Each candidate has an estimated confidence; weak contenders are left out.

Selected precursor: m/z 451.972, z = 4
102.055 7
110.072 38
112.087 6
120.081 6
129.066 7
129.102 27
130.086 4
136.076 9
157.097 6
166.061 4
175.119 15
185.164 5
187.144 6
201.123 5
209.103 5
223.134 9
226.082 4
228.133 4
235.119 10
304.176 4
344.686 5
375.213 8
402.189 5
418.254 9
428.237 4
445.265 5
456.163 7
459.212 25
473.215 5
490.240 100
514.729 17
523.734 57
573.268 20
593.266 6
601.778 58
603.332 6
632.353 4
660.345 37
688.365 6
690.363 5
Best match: RFADIGVENNEDNRR
Confidence: 99%
Molecular formula: C73H117N27O27 | Bonds covered: 10 of 14 | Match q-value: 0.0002 | From protein: Fructose-bisphosphate aldolase (AaeL_AAEL005766, A0A1S4FBJ6) | Position in protein: 43-57 | Protein's organism: Aedes aegypti | Observed mass: 1803.859 Da
Ion assignments: 175.119 (y1), 445.265 (y3), 223.134 (y3^2), 402.189 (y6^2), 459.212 (y7^2), 523.734 (y8^2), 573.268 (y9^2), 601.778 (y10^2), 304.176 (b2), 375.213 (b3), 490.240 (b4), 660.345 (b6), 428.237 (y3-NH3), 514.729 (y8-H2O^2), 593.266 (y10-NH3^2), 473.215 (b4-NH3), 632.353 (a6), 129.102 (int GV-CO), 157.097 (int GV), 102.055 (imm E), 112.087 (imm R-NH3), 120.081 (imm F)

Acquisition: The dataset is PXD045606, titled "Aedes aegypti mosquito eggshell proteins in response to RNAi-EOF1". The analysed material came from Aedes aegypti aegypti. Recorded for this sample: material: eggshell from mature ovarian follicles; extract: 6 M guanidine hydrochloride extraction, gel band; time: 4 days after blood meal. Protease for the digest: trypsin. Mass spectrometer used: Q Exactive Plus.